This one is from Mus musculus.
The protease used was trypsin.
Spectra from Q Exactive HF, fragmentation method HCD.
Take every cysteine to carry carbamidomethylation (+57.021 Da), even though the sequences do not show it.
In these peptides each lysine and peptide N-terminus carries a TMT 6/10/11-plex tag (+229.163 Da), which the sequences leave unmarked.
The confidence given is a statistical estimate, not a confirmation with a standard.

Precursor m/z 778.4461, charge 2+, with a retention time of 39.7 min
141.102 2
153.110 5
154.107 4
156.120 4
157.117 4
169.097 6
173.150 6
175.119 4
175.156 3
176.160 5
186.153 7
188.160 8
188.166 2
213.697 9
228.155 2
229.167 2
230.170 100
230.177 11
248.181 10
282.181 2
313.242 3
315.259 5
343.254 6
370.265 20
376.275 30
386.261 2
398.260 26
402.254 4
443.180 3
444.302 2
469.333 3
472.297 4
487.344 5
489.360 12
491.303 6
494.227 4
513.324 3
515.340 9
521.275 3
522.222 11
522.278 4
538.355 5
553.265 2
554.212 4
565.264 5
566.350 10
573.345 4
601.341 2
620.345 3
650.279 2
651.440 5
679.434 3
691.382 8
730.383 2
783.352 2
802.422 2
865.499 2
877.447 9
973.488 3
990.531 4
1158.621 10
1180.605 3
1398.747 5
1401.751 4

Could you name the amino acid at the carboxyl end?
Lysine, i.e. K.

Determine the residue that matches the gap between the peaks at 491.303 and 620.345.
For a gap of 129.042, the match is glutamate (E), with residue mass 129.043.

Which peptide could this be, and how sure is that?
PAPAIGEAEDK, confident

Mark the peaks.
230.170	cleaved tag
282.181	internal PAI
370.265	a2
376.275	y1
398.260	b2
491.303	y2
522.278	y8-18^2
538.355	a4
566.350	b4
620.345	y3
651.440	a5
679.434	b5
691.382	y4
865.499	b7
877.447	y6
990.531	y7
1158.621	y9
1180.605	b10

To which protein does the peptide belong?
Y-box-binding protein 3 (Ybx3, Q9JKB3), residues 290 to 300; it is shared, with other genes numbering 1.